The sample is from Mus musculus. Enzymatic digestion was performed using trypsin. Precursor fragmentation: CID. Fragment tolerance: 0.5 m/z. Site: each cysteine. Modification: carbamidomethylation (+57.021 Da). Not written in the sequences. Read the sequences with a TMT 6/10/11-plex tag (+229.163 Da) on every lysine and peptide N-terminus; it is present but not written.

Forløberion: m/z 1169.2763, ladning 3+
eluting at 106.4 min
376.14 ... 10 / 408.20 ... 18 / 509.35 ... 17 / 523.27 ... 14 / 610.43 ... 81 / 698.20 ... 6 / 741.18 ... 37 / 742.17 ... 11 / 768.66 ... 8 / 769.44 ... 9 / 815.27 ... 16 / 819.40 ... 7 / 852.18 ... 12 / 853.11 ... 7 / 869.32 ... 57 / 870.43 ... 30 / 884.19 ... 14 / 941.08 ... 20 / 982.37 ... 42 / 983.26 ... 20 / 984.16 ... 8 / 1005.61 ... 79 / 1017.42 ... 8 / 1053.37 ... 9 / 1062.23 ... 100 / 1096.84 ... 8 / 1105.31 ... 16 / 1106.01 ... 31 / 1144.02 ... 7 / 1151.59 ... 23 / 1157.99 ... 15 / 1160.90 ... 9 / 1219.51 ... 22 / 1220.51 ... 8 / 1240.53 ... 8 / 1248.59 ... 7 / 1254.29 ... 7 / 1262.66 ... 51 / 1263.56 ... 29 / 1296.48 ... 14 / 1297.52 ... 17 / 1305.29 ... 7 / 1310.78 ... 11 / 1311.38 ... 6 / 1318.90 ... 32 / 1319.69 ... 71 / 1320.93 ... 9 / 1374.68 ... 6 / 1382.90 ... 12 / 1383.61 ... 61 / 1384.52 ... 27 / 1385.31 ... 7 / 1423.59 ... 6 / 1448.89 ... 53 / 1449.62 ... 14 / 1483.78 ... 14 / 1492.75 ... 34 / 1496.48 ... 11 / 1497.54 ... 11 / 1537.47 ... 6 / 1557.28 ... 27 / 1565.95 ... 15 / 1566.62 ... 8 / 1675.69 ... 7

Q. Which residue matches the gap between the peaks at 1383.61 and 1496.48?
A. The step is 112.87; leucine or isoleucine (L/I) has residue mass 113.08 and matches it.

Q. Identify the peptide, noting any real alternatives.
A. KIDSDSDGFLTENELSQWIQMSFK
Conf.: almost certain

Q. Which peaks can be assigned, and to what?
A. 376.14 is y1, 408.20 is b3++, 509.35 is b5++, 523.27 is y2, 610.43 is y3 or b7++, 741.18 is y4, 742.17 is y4 isotope, 768.66 is b10++, 815.27 is b3, 819.40 is b11++, 852.18 is y5-NH3, 853.11 is y5-NH3 isotope, 869.32 is y5, 884.19 is b12++, 941.08 is b13++, 982.37 is y6, 983.26 is y6 isotope, 1005.61 is b14++, 1017.42 is b5, 1053.37 is b15-NH3++ or b15-H2O++, 1062.23 is b15++, 1106.01 is b16++, 1144.02 is y17++, 1151.59 is y7-NH3, 1160.90 is b17-NH3++ or b17-H2O++, 1219.51 is b7, 1220.51 is b7 isotope, 1248.59 is a8, 1262.66 is b18++, 1296.48 is y8, 1318.90 is b19++, 1382.90 is b20++, 1383.61 is y9, 1384.52 is y9 isotope, 1423.59 is b9, 1448.89 is b21++, 1496.48 is y10, 1497.54 is y10 isotope, 1565.95 is b23++

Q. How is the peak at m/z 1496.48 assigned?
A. For m/z 1496.48, the assignment is y10: the last 10 residues (LSQWIQMSFK), charge 1+.

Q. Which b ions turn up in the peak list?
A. b3, b5, b7, b9, b10, b11, b12, b13, b14, b15, b16, b18, b19, b20, b21 and b23.

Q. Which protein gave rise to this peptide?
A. Reticulocalbin-2 (Rcn2, Q8BP92), residues 75 to 98.